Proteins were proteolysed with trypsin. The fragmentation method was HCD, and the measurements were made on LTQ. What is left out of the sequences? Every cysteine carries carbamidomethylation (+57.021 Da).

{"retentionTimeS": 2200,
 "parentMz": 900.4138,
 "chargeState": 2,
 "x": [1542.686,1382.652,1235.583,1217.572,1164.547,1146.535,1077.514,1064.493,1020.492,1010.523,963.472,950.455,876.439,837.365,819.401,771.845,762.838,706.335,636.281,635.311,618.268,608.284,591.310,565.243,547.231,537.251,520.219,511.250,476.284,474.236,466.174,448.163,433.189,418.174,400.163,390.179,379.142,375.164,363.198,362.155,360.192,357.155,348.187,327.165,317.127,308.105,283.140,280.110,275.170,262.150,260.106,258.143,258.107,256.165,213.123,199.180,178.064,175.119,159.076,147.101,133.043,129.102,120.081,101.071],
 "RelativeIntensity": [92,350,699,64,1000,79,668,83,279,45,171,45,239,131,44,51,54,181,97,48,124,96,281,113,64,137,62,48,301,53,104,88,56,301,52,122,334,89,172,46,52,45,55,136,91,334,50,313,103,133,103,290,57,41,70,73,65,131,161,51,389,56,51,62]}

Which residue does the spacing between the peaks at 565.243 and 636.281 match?
Gap of 71.038 observed, consistent with residue mass 71.037 for alanine (A).

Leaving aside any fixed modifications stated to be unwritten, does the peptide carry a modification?
No, none.

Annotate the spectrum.
* 175.119 = y(1) +R
* 262.150 = y(2) +S
* 363.198 = y(3) +T
* 476.284 = y(4) +L
* 591.310 = y(5) +D
* 706.335 = y(6) +D
* 876.439 = y(8) +GI
* 963.472 = y(9) +S
* 1020.492 = y(10) +G
* 1077.514 = y(11) +G
* 1164.547 = y(12) +S
* 1235.583 = y(13) +A
* 1382.652 = y(14) +F
* 1542.686 = y(15) +C
* 771.845 = y(15)^2
* 159.076 = b(2) +TG
* 258.143 = b(3) +V
* 418.174 = b(4) +C
* 565.243 = b(5) +F
* 636.281 = b(6) +A
* 1146.535 = y(12)-H2O
* 1217.572 = y(13)-H2O
* 762.838 = y(15)-H2O^2
* 400.163 = b(4)-H2O
* 547.231 = b(5)-H2O
* 618.268 = b(6)-H2O
* 390.179 = a(4)
* 537.251 = a(5)
* 608.284 = a(6)
* 260.106 = internal VC
* 280.110 = internal CF-CO
* 308.105 = internal CF
* 317.127 = internal GVC
* 379.142 = internal CFA
* 466.174 = internal CFAS
* 120.081 = imm(F)
* 133.043 = imm(C(cam))

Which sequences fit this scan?
TGVCFASGGSGIDDLTSR
How sure: 99%

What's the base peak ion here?
Peak at m/z 1164.547, assigned y(12): the last 12 residues (SGGSGIDDLTSR), charge 1+.